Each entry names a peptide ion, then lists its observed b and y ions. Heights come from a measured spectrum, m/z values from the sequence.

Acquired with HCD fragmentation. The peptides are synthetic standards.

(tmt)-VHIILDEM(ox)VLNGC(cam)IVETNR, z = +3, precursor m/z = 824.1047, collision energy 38
pk 175.119 28 "y1",
pk 233.652 8 "b2^2+",
pk 289.162 5 "y2",
pk 290.194 30 "b3^2+",
pk 329.239 23 "b1",
pk 346.736 25 "b4^2+",
pk 390.210 17 "y3",
pk 403.279 9 "b5^2+",
pk 460.792 52 "b6^2+",
pk 466.298 100 "b2",
pk 519.252 13 "y4",
pk 525.313 22 "b7^2+",
pk 579.382 75 "b3",
pk 598.831 11 "b8^2+",
pk 618.321 15 "y5",
pk 648.365 1 "b9^2+",
pk 692.466 41 "b4",
pk 711.347 2 "y12^2+",
pk 731.405 12 "y6",
pk 805.550 15 "b5",
pk 891.435 6 "y7",
pk 920.577 19 "b6",
pk 948.457 17 "y8",
pk 1049.619 10 "b7",
pk 1062.500 22 "y9",
pk 1175.584 14 "y10",
pk 1196.655 3 "b8",
pk 1274.652 6 "y11"

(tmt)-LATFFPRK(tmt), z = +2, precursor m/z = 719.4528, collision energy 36
pk 343.254 84 "b1",
pk 376.276 76 "y1",
pk 388.753 4 "y4^2+",
pk 414.291 50 "b2",
pk 462.287 4 "y5^2+",
pk 512.811 4 "y6^2+",
pk 515.339 37 "b3",
pk 531.819 18 "b7^2+",
pk 548.329 5 "y7^2+",
pk 629.430 27 "y3",
pk 662.407 42 "b4",
pk 776.498 18 "y4",
pk 809.476 43 "b5",
pk 906.529 13 "b6",
pk 923.566 34 "y5",
pk 1024.614 45 "y6",
pk 1062.630 18 "b7",
pk 1095.651 100 "y7"

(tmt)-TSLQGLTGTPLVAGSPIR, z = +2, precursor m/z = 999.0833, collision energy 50
pk 175.119 66 "y1",
pk 288.203 4 "y2",
pk 331.218 76 "b1",
pk 385.256 17 "y3",
pk 418.250 100 "b2",
pk 472.288 7 "y4",
pk 529.309 6 "y5",
pk 531.334 41 "b3",
pk 600.346 9 "y6",
pk 641.380 2 "y13^2+",
pk 659.393 41 "b4",
pk 699.415 6 "y7",
pk 716.414 57 "b5",
pk 829.498 15 "b6",
pk 909.552 8 "y9",
pk 930.546 6 "b7",
pk 987.567 5 "b8",
pk 1067.621 2 "y11",
pk 1088.615 3 "b9"

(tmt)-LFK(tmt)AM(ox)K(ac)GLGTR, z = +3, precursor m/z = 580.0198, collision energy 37
pk 175.119 100 "y1",
pk 276.167 8 "y2",
pk 333.188 14 "y3",
pk 343.254 69 "b1",
pk 424.294 45 "b3^2+",
pk 459.812 36 "b4^2+",
pk 490.323 18 "b2",
pk 503.294 44 "y5",
pk 533.330 13 "b5^2+",
pk 618.383 17 "b6^2+",
pk 624.868 9 "y9^2+",
pk 646.894 43 "b7^2+",
pk 673.399 32 "y6",
pk 698.403 13 "y10^2+",
pk 703.436 20 "b8^2+",
pk 731.946 11 "b9^2+",
pk 782.470 10 "b10^2+"

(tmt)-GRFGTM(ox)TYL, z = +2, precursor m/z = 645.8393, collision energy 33
pk 132.102 10 "y1",
pk 287.192 3 "b1",
pk 295.165 61 "y2",
pk 324.195 6 "b4^2+",
pk 374.719 11 "b5^2+",
pk 396.213 6 "y3",
pk 443.293 10 "b2",
pk 448.237 19 "b6^2+",
pk 498.760 57 "b7^2+",
pk 580.292 100 "b8^2+",
pk 590.361 3 "b3",
pk 647.383 3 "b4",
pk 748.430 4 "b5",
pk 895.466 4 "b6",
pk 996.513 4 "b7",
pk 1159.577 3 "b8"

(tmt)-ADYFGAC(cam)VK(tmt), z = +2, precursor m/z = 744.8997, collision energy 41
pk 301.207 19 "b1",
pk 376.276 44 "y1",
pk 416.234 100 "b2",
pk 475.344 17 "y2",
pk 579.298 35 "b3",
pk 635.375 20 "y3",
pk 706.412 11 "y4",
pk 726.366 18 "b4",
pk 763.433 28 "y5",
pk 783.387 27 "b5",
pk 854.425 21 "b6",
pk 910.502 13 "y6",
pk 1014.455 17 "b7",
pk 1073.565 14 "y7",
pk 1113.524 7 "b8",
pk 1188.592 7 "y8"

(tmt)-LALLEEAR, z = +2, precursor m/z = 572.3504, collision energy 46
pk 175.119 91 "y1",
pk 246.156 92 "y2",
pk 343.254 60 "b1",
pk 375.199 24 "y3",
pk 414.291 96 "b2",
pk 504.241 6 "y4",
pk 527.375 100 "b3",
pk 617.325 8 "y5",
pk 640.460 39 "b4",
pk 730.409 7 "y6",
pk 769.502 26 "b5",
pk 801.446 16 "y7",
pk 898.545 5 "b6"

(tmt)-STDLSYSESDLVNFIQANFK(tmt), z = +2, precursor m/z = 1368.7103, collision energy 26
pk 376.276 39 "y1",
pk 523.344 30 "y2",
pk 533.277 100 "b3",
pk 637.387 37 "y3",
pk 646.361 37 "b4",
pk 708.424 42 "y4",
pk 733.393 27 "b5",
pk 836.483 61 "y5",
pk 896.456 31 "b6",
pk 949.567 27 "y6",
pk 983.488 14 "b7",
pk 1096.635 14 "y7",
pk 1112.531 37 "b8",
pk 1199.563 15 "b9",
pk 1210.678 55 "y8",
pk 1309.747 16 "y9",
pk 1314.590 36 "b10",
pk 1422.831 23 "y10",
pk 1427.674 11 "b11",
pk 1526.742 19 "b12"

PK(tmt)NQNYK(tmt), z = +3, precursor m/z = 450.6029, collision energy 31
pk 285.184 22 "b3^2+",
pk 349.213 24 "b4^2+",
pk 376.276 100 "y1",
pk 406.235 8 "b5^2+",
pk 455.318 25 "b2",
pk 539.339 65 "y2",
pk 569.361 18 "b3",
pk 626.874 19 "y6^2+",
pk 653.382 53 "y3",
pk 781.441 7 "y4"

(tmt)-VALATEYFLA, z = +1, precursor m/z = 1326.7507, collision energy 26
pk 329.239 17 "b1",
pk 400.276 17 "b2",
pk 513.360 31 "b3",
pk 584.397 51 "b4",
pk 685.445 35 "b5",
pk 814.487 93 "b6",
pk 977.551 89 "b7",
pk 998.519 2 "y9",
pk 1124.619 100 "b8",
pk 1237.703 86 "b9"

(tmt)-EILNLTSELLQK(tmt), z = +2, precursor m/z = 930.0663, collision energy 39
pk 359.213 100 "b1",
pk 376.276 53 "y1",
pk 472.297 71 "b2",
pk 504.334 47 "y2",
pk 585.381 48 "b3",
pk 617.418 32 "y3",
pk 699.424 63 "b4",
pk 730.502 21 "y4",
pk 812.508 31 "b5",
pk 859.545 10 "y5",
pk 913.556 17 "b6",
pk 946.577 24 "y6",
pk 1000.588 7 "b7",
pk 1047.625 28 "y7",
pk 1129.630 22 "b8",
pk 1160.709 11 "y8",
pk 1242.714 19 "b9",
pk 1274.752 13 "y9",
pk 1355.798 9 "b10",
pk 1387.836 11 "y10",
pk 1483.857 4 "b11",
pk 1500.920 4 "y11"

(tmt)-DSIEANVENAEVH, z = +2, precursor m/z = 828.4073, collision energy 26
pk 156.077 100 "y1",
pk 255.145 36 "y2",
pk 345.197 9 "b1",
pk 384.188 9 "y3",
pk 432.229 4 "b2",
pk 455.225 5 "y4",
pk 569.268 7 "y5",
pk 674.356 10 "b4",
pk 698.310 3 "y6",
pk 745.393 8 "b5",
pk 859.436 15 "b6",
pk 958.504 11 "b7",
pk 1087.547 7 "b8",
pk 1272.627 3 "b10",
pk 1401.670 6 "b11",
pk 1500.738 4 "b12"